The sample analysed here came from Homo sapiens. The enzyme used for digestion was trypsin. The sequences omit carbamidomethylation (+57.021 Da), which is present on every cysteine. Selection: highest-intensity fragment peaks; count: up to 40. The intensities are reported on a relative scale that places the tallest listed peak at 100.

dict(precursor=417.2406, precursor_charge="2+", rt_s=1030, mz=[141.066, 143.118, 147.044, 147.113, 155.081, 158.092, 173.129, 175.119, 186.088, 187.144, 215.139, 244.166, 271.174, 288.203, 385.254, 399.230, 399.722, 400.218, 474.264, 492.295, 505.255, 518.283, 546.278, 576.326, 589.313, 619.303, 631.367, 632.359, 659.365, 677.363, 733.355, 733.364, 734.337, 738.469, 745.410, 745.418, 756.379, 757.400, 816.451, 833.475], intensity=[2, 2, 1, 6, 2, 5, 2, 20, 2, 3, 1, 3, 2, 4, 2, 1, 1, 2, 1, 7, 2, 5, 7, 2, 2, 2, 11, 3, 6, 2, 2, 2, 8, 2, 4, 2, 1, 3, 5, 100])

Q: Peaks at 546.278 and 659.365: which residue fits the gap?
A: Measured gap 113.087 versus residue mass 113.084: a match to leucine or isoleucine (L/I).

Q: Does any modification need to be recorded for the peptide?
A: No, nothing to report.

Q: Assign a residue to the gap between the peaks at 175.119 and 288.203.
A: A difference of 113.084 is observed; it matches leucine or isoleucine (L/I), residue mass 113.084.

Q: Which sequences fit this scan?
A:
1. ANRGFIR [almost certain, 99%]

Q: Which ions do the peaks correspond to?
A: {"158.092": "a2", "175.119": "y1", "186.088": "b2", "271.174": "y2-17", "288.203": "y2", "492.295": "y4", "518.283": "a5", "546.278": "b5", "631.367": "y5-17", "659.365": "b6", "745.410": "y6-17", "833.475": "precursor"}

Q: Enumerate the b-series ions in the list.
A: b2, b5 and b6.

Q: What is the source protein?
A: Laminin subunit gamma-1 (LAMC1, P11047), residues 189 to 195.

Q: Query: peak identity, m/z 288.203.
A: Ion: y2. m/z: 288.203. Corresponds to the last 2 residues (IR), charge 1+.

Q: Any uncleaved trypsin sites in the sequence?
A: 1 (after R3).